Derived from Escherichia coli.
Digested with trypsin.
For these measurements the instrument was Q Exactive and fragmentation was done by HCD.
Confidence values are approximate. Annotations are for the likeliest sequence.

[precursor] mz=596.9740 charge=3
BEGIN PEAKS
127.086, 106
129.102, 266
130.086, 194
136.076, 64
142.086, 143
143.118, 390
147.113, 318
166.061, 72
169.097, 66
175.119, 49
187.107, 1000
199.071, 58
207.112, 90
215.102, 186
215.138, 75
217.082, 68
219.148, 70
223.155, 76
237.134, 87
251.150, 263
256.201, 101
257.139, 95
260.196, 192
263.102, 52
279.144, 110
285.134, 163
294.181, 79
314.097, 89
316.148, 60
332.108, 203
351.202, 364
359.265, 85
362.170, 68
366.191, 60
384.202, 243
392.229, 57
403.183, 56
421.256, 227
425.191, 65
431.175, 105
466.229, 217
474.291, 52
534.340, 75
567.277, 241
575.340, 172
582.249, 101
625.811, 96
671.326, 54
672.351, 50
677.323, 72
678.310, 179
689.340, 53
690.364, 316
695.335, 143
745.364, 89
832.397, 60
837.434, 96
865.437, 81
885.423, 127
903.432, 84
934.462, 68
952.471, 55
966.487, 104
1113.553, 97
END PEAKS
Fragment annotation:
* 147.113 = y1 +K
* 260.196 = y2 +L
* 359.265 = y3 +V
* 474.291 = y4 +D
* 575.340 = y5 +T
* 690.364 = y6 +D
* 837.434 = y7 +F
* 421.256 = b3 +[Carbamidomethyl]-IIH
* 534.340 = b4 +L
* 865.437 = b7 +TDD
* 952.471 = b8 +S
* 129.102 = y1-H2O
* 130.086 = y1-NH3
* 672.351 = y6-H2O
* 934.462 = b8-H2O
* 143.118 = a1
* 256.201 = a2
* 314.097 = TDD-H2O internal
* 316.148 = TDV internal
* 332.108 = TDD internal
* 431.175 = DTDV internal
Assignment: [Carbamidomethyl]-IIHLTDDSFDTDVLK (low, 55%); else IIH[Carbamidomethyl]LTDDSFDTDVLK (very low, 20%); else none of these (very low, 25%)
Measured neutral mass: 1787.900 Da